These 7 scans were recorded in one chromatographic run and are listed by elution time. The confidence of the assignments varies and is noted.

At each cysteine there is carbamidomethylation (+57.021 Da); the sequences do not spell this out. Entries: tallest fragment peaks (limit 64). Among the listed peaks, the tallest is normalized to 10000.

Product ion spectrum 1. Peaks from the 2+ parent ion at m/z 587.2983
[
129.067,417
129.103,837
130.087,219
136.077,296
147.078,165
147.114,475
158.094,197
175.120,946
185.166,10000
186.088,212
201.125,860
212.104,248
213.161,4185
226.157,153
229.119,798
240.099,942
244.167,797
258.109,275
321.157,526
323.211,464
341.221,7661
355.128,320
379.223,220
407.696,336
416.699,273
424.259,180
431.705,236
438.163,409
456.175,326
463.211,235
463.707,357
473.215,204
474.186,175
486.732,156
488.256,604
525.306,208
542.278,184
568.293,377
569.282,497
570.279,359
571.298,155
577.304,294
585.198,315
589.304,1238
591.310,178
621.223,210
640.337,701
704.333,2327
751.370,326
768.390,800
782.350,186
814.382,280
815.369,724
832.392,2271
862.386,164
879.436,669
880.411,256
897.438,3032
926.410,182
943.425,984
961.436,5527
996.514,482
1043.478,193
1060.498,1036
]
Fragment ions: [(147.114, "y1"), (244.167, "y2"), (341.221, "y3"), (488.256, "y4"), (589.304, "y5"), (704.333, "y6"), (832.392, "y7"), (416.699, "y7++"), (961.436, "y8"), (1060.498, "y9"), (213.161, "b2"), (129.103, "y1-H2O"), (130.087, "y1-NH3"), (226.157, "y2-H2O"), (323.211, "y3-H2O"), (424.259, "y4-CH4SO"), (525.306, "y5-CH4SO"), (571.298, "y5-H2O"), (640.337, "y6-CH4SO"), (768.390, "y7-CH4SO"), (814.382, "y7-H2O"), (407.696, "y7-H2O++"), (897.438, "y8-CH4SO"), (943.425, "y8-H2O"), (1043.478, "y9-NH3"), (815.369, "b7-H2O"), (185.166, "a2"), (201.125, "int(VE-CO)"), (229.119, "int(VE)"), (240.099, "int(EQ-H2O)"), (258.109, "int(EQ)"), (474.186, "int(EQDT)")]
Best match: IVEQDTM(+15.99)PPK
Match confidence: very strong, 99%

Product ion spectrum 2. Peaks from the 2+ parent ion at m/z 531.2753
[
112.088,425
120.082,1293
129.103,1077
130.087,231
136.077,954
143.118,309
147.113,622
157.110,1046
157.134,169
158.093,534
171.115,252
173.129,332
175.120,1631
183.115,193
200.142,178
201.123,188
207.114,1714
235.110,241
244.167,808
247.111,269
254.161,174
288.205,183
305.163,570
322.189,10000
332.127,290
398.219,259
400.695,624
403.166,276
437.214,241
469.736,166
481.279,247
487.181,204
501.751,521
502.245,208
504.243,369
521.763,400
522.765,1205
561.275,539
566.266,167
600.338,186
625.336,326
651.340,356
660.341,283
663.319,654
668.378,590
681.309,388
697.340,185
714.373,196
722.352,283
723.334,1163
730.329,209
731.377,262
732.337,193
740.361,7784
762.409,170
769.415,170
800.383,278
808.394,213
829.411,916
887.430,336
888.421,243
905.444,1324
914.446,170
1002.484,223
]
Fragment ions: [(175.120, "y1"), (322.189, "y2"), (437.214, "y3"), (566.266, "y4"), (808.394, "y6"), (905.444, "y7"), (254.161, "b2"), (625.336, "b5"), (740.361, "b6"), (887.430, "b7"), (157.110, "y1-H2O"), (158.093, "y1-NH3"), (305.163, "y2-NH3"), (888.421, "y7-NH3"), (722.352, "b6-H2O"), (723.334, "b6-NH3"), (522.765, "precursor-NH3++"), (112.088, "Imm-R-NH3"), (120.082, "Imm-F")]
Best match: RPLEEDFR
Match confidence: very strong, 99%

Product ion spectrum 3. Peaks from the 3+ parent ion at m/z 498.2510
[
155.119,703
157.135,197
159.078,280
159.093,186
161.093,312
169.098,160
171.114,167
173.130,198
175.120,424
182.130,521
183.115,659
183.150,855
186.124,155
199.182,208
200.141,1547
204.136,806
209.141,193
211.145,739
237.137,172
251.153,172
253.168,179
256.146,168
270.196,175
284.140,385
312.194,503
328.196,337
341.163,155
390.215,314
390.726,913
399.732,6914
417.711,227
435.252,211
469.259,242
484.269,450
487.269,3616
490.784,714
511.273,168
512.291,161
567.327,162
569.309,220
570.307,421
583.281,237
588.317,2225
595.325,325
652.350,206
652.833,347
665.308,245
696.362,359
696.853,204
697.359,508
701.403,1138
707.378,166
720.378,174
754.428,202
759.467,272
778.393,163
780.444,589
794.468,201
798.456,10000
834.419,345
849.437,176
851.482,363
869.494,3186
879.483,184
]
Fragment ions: [(175.120, "y1"), (511.273, "y4"), (697.359, "y5"), (834.419, "y6"), (417.711, "y6++"), (595.325, "y9++"), (652.833, "y10++"), (161.093, "a2"), (159.093, "Imm-W")]
Best match: TSDELLHWHAQR
Match confidence: strong, 90%

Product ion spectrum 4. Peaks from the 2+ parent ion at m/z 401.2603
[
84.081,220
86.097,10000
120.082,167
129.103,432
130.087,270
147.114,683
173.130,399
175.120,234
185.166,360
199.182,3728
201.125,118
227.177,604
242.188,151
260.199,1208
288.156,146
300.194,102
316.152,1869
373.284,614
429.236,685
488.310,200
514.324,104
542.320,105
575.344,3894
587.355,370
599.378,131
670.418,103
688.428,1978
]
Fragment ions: [(147.114, "y1"), (260.199, "y2"), (373.284, "y3"), (488.310, "y4"), (688.428, "y6"), (201.125, "b2"), (429.236, "b4"), (542.320, "b5"), (129.103, "y1-H2O"), (130.087, "y1-NH3"), (242.188, "y2-H2O"), (670.418, "y6-H2O"), (173.130, "a2"), (514.324, "a5"), (199.182, "int(IL-CO)"), (227.177, "int(IL)"), (316.152, "int(SLD)"), (84.081, "Imm-K-NH3"), (86.097, "Imm-L/I")]
Best match: ISLDILK
Match confidence: weak, 50%
Other possibilities: LSLDLLK - weak, 50%

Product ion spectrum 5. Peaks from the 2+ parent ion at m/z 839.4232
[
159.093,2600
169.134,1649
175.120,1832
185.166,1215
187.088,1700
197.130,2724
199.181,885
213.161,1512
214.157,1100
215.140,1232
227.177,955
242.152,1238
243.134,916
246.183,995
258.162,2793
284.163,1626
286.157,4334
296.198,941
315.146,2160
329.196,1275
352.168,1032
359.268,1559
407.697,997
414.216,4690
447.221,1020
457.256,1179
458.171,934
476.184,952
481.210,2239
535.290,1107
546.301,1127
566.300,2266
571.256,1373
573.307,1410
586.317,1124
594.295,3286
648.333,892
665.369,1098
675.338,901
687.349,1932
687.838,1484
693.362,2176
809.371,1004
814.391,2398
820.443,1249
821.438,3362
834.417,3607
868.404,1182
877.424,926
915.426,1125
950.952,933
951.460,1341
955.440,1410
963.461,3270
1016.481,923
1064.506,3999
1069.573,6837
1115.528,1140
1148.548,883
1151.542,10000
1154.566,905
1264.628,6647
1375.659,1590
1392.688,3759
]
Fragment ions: [(175.120, "y1"), (329.196, "y3"), (457.256, "y4"), (687.349, "y6"), (834.417, "y7"), (963.461, "y8"), (1064.506, "y9"), (1151.542, "y10"), (1264.628, "y11"), (1392.688, "y12"), (286.157, "b2"), (414.216, "b3"), (1375.659, "y12-NH3"), (687.838, "y12-H2O++"), (258.162, "a2"), (214.157, "int(QL-CO)"), (242.152, "int(QL)"), (315.146, "int(WQ)"), (159.093, "Imm-W")]
Best match: VWQLSTEFTEQGPR
Match confidence: very strong, 99%

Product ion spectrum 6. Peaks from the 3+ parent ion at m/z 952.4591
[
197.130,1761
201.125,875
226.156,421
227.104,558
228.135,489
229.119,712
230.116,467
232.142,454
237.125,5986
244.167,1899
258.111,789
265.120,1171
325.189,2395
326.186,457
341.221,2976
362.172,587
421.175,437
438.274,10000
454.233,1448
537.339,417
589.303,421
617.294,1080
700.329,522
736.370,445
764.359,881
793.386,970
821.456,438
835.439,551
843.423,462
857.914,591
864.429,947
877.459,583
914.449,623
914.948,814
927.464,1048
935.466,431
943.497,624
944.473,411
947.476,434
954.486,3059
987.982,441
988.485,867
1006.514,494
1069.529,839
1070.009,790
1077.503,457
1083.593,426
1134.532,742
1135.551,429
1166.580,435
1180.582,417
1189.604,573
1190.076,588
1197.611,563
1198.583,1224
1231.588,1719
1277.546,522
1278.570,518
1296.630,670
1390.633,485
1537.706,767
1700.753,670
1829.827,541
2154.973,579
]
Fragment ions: [(244.167, "y2"), (341.221, "y3"), (438.274, "y4"), (537.339, "y5"), (821.456, "y7"), (1197.611, "y10"), (793.386, "y13++"), (857.914, "y14++"), (914.449, "y15++"), (987.982, "y16++"), (1069.529, "y17++"), (265.120, "b2"), (362.172, "b3"), (589.303, "b5"), (226.156, "y2-H2O"), (1180.582, "y10-NH3"), (700.329, "b6-H2O"), (237.125, "a2"), (197.130, "int(PV)"), (228.135, "int(VQ)"), (230.116, "int(QE-CO)"), (258.111, "int(QE)"), (325.189, "int(PVQ)"), (421.175, "int(QEY)"), (454.233, "int(PVQE)"), (617.294, "int(PVQEY)"), (914.948, "y15++ isotope"), (988.485, "y16++ isotope")]
Best match: TYPVQEYFLEDCIQM(+15.99)THFVPPPK
Match confidence: very strong, 99%

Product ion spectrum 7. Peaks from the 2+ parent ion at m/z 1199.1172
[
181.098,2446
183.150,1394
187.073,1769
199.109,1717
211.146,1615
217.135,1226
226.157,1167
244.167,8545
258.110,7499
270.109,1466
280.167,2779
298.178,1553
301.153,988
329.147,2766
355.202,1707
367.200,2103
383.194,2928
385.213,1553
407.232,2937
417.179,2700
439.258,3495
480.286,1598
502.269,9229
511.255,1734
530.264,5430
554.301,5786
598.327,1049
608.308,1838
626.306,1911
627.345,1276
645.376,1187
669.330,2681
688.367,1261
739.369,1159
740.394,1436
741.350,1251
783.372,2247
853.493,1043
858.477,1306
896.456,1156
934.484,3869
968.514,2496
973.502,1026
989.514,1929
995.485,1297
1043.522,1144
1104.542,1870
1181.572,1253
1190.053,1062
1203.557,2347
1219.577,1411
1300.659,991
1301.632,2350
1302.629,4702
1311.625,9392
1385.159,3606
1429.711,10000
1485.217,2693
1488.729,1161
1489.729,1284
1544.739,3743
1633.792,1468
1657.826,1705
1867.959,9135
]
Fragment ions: [(688.367, "y6"), (858.477, "y8"), (989.514, "y9"), (1104.542, "y10"), (1219.577, "y11"), (1429.711, "y13"), (1544.739, "y14"), (1657.826, "y15"), (1867.959, "y17"), (934.484, "y17++"), (417.179, "b4"), (530.264, "b5"), (853.493, "b8"), (968.514, "b9"), (217.135, "a2"), (502.269, "a5"), (270.109, "int(PDG)"), (383.194, "int(PDGI)"), (439.258, "int(PLLD)")]
Best match: FPDGIPLLDPIDDMGIQDQGLK
Match confidence: strong, 90%

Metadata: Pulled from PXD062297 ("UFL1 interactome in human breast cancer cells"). The analysed material came from Homo sapiens. The sample: strain: MDA-MB-231; material: cells; genotype: stable expression of Flag-UFL1; treatment: MG132; anti-Flag pull-down of Flag-UFL1; time: 6 h MG132; extract: anti-Flag immunoprecipitate, in-gel tryptic digest. The protease here was trypsin. The mass spectrometer used was Q Exactive, with HCD as the fragmentation method.